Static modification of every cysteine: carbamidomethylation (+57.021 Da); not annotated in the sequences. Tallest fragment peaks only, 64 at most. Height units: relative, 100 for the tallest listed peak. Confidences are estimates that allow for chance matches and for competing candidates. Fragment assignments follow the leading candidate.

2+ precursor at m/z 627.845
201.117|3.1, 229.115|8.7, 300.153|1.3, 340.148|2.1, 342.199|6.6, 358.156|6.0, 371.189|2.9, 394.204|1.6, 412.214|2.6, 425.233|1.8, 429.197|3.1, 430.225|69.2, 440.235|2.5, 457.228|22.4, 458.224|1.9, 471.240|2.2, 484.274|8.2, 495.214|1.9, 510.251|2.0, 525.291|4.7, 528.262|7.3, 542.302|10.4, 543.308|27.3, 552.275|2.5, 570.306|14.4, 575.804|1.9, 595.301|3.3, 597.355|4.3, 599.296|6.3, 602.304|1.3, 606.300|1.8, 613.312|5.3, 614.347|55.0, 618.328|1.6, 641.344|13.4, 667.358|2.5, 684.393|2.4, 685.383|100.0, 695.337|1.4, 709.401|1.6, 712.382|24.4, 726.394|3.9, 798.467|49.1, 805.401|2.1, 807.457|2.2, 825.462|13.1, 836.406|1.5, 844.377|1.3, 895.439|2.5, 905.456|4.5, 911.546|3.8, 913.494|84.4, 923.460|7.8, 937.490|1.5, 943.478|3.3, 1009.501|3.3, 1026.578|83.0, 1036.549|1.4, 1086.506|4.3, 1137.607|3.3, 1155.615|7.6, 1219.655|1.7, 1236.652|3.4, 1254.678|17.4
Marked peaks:
y4: 430.23
y5: 543.31
y6: 614.35
y7: 685.38
y8: 798.47
y9: 913.49
y10: 1026.58
y11: 1155.62
b2: 229.12
b3: 342.20
b4: 457.23
b5: 570.31
b6: 641.34
b7: 712.38
b8: 825.46
y4-H2O: 412.21
y5-H2O: 525.29
y11-H2O: 1137.61
b8-H2O: 807.46
prec: 1254.68
int DLA: 300.15
int EID-H2O: 340.15
int EID: 358.16
int DLAA: 371.19
int EIDL: 471.24
Candidates: {"VEIDLAAIPEGK": "99%"}
PTMs: none; Chemical formula: C56H95N13O19; Calculated monoisotopic mass: 1253.6867 Da; Matched intensity: 83%; Cleavages seen: 8 of 11; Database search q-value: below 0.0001; Source protein: Cytochrome b-c1 complex subunit Rieske, mitochondrial (PDIGIT_LOCUS1940, A0A9W4U4J9); Location: 115-126; Species: Periconia digitata; Order not shown by the fragments: P9-K12

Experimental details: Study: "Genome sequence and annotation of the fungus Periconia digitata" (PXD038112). Material from Periconia digitata was analysed. Recorded for this sample: strain: Y3 (CNCM I-4278); material: mycelium. The sample was digested using trypsin. Spectra from timsTOF Pro.